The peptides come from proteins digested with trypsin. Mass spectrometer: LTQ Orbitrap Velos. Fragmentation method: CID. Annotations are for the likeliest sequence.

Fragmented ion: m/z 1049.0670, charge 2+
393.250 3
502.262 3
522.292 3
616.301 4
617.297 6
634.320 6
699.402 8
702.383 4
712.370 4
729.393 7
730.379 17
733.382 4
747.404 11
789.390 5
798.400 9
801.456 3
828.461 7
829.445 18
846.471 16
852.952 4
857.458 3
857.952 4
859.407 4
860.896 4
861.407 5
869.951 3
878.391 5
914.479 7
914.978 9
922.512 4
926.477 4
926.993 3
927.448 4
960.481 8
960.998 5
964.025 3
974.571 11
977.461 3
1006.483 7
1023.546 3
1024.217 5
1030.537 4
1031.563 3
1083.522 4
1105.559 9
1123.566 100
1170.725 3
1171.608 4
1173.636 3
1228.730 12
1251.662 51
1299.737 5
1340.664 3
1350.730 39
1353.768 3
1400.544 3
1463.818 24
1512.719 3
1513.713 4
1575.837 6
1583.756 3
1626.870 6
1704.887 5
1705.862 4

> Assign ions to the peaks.
ion	m/z
y3 +FVK	393.25
y4 +E	522.29
y6 +FE	798.40
y7 +E	927.45
y9 +PV	1123.57
y10 +K	1251.66
y11 +V	1350.73
y12 +I	1463.82
y13 +Y	1626.87
y14²⁺ +S	857.46
y15²⁺ +N	914.48
y16²⁺ +V	964.03
b6	634.32
b7 +I	747.40
b8 +V	846.47
b9 +K	974.57
b12 +PVE	1299.74
b14 +FE	1575.84
b15 +E	1704.89
b15²⁺	852.95
b16²⁺ +F	926.48
y9-H2O	1105.56
b6-H2O	616.30
b6-NH3	617.30
b7-H2O	729.39
b7-NH3	730.38
b8-H2O	828.46
b8-NH3	829.45
y15²⁺ isotope	914.98

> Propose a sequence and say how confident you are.
LGVNSYIVKPVEFEEFVK [near certain, 99%]

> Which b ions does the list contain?
b6, b7, b8, b9, b12, b14, b15 and b16.

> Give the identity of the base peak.
Identity of m/z 1123.566: y9 - the last 9 residues (PVEFEEFVK), charge 1+.